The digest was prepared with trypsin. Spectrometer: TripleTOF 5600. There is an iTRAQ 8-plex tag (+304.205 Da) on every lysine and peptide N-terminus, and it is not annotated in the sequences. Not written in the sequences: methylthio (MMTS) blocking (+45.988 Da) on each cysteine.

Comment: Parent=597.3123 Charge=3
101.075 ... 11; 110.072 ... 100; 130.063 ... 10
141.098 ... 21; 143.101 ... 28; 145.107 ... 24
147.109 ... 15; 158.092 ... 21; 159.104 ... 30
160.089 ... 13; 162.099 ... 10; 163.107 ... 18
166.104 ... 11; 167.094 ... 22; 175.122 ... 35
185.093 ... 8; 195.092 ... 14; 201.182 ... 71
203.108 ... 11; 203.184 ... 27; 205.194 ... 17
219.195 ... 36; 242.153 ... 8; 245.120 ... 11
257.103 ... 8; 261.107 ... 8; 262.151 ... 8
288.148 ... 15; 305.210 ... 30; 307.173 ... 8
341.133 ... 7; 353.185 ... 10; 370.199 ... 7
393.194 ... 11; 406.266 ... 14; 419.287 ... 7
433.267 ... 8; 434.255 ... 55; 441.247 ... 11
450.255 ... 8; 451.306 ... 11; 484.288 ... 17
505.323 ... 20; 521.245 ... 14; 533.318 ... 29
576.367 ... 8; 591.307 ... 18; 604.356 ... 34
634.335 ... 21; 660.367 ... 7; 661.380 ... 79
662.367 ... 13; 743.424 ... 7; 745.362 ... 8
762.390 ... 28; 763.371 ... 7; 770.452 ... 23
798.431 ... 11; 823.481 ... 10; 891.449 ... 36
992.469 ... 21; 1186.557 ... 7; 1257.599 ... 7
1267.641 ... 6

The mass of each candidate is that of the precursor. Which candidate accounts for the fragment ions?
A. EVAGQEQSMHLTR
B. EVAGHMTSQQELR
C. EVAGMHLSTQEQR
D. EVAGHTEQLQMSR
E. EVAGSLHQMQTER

EVAGHTEQLQMSR, option D.

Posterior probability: 99%
Peak assignments:
y1+ +R	175.122
y2+ +S	262.151
y3+ +M	393.194
y4+ +Q	521.245
y5+ +L	634.335
y6+ +Q	762.390
y7+ +E	891.449
y8+ +T	992.469
y10+ +GH	1186.557
y11+ +A	1257.599
b1+ +E	434.255
b2+ +V	533.318
b3+ +A	604.356
b4+ +G	661.380
b5+ +H	798.431
b6++ +T	450.255
y1-NH3+	158.092
y2-NH3+	245.120
y6-NH3+	745.362
b6-H2O++	441.247
a1+	406.266
a2+	505.323
a3+	576.367
p-H2O+++	591.307
imm. H	110.072
whole tag	305.210